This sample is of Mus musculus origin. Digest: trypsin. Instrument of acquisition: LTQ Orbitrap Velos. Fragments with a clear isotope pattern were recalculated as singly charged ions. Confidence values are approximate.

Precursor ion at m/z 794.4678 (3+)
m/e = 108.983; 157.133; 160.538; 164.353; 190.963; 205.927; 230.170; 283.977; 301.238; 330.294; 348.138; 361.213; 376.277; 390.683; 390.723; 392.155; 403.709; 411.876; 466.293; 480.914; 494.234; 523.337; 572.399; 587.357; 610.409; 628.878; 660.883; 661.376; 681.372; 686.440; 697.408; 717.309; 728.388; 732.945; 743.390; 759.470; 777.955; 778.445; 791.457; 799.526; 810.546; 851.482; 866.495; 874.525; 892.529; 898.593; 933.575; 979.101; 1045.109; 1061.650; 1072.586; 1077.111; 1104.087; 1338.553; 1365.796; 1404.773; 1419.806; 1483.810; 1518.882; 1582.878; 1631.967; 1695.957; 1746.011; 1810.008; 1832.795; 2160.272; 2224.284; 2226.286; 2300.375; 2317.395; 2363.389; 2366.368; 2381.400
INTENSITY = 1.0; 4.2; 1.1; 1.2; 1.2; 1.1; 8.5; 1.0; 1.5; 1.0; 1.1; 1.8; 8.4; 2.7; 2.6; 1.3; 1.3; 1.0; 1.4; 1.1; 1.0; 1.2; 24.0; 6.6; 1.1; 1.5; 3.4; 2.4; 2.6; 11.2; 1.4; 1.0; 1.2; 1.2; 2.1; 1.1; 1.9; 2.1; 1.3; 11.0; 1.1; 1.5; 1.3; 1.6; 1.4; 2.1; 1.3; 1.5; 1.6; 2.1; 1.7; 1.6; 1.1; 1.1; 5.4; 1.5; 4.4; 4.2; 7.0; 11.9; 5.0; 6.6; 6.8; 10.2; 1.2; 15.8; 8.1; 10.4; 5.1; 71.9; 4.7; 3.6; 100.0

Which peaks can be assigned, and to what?
| m/z | ion |
|---|---|
| 230.17 | whole tag |
| 361.21 | b(1) |
| 376.28 | y(1) |
| 466.29 | b(5)^2 |
| 572.40 | y(3) |
| 587.36 | b(7)^2 |
| 660.88 | b(8)^2 |
| 686.44 | y(4) |
| 799.53 | y(5) |
| 898.59 | y(6) |
| 1061.65 | y(7) |
| 1419.81 | b(9)-CH4SO |
| 1483.81 | b(9) |
| 1518.88 | b(10)-CH4SO |
| 1582.88 | b(10) |
| 1631.97 | b(11)-CH4SO |
| 1695.96 | b(11) |
| 1746.01 | b(12)-CH4SO |
| 1810.01 | b(12) |
| 2381.40 | p |

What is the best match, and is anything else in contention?
* (tmt)-MGVGK(tmt)LEM(ox)YVLNPVK(tmt) (confidence 99%)